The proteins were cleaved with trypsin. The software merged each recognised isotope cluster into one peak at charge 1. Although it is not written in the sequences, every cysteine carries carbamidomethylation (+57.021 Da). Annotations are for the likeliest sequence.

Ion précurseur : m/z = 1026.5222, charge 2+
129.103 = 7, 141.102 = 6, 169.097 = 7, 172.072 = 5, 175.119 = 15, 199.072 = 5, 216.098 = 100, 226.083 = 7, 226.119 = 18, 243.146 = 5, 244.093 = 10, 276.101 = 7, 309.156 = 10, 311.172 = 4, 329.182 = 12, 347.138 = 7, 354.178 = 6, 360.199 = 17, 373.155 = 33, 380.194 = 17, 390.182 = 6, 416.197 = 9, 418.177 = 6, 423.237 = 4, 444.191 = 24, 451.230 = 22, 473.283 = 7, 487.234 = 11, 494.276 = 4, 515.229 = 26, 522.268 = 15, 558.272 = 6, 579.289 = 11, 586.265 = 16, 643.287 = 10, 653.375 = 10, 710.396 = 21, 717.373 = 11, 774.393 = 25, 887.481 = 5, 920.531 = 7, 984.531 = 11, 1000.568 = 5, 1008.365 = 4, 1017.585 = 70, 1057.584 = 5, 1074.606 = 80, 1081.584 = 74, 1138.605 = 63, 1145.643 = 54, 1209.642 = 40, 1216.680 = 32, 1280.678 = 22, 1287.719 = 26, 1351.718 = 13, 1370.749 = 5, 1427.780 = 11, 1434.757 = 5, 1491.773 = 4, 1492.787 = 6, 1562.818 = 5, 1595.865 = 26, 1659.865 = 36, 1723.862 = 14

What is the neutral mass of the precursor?
2051.030 Da, where the mass equals 2 times (m/z − 1.00728).

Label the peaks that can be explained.
175.119 (y1), 360.199 (y3), 473.283 (y4), 717.373 (y6), 774.393 (y7), 887.481 (y8), 984.531 (y9), 1081.584 (y10), 1138.605 (y11), 1209.642 (y12), 1280.678 (y13), 1351.718 (y14), 1723.862 (y18), 216.098 (b2), 329.182 (b3), 653.375 (y6-CH4SO), 710.396 (y7-CH4SO), 920.531 (y9-CH4SO), 1017.585 (y10-CH4SO), 1074.606 (y11-CH4SO), 1145.643 (y12-CH4SO), 1216.680 (y13-CH4SO), 1287.719 (y14-CH4SO), 1434.757 (y15-CH4SO), 1491.773 (y16-CH4SO), 1562.818 (y17-CH4SO), 1659.865 (y18-CH4SO), 199.072 (b2-NH3), 311.172 (b3-H2O), 226.119 (internal PAG), 276.101 (internal AGM(ox)), 347.138 (internal AGM(ox)A), 373.155 (internal PAGM(ox)), 444.191 (internal PAGM(ox)A), 515.229 (internal PAGM(ox)AA), 1492.787 (y16-CH4SO M+1)

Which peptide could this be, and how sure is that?
TNIPAGM(ox)AAAGPPLGPM(ox)LGQR (99%)

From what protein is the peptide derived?
Large ribosomal subunit protein uL11m (LOC118275877, A0A9R0EPX2, Spodoptera frugiperda), residues 26 to 46 (not unique: other genes encoding it, 2).

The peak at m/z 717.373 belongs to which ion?
Peak m/z 717.373 -> y6: the last 6 residues (PMLGQR), charge 1+.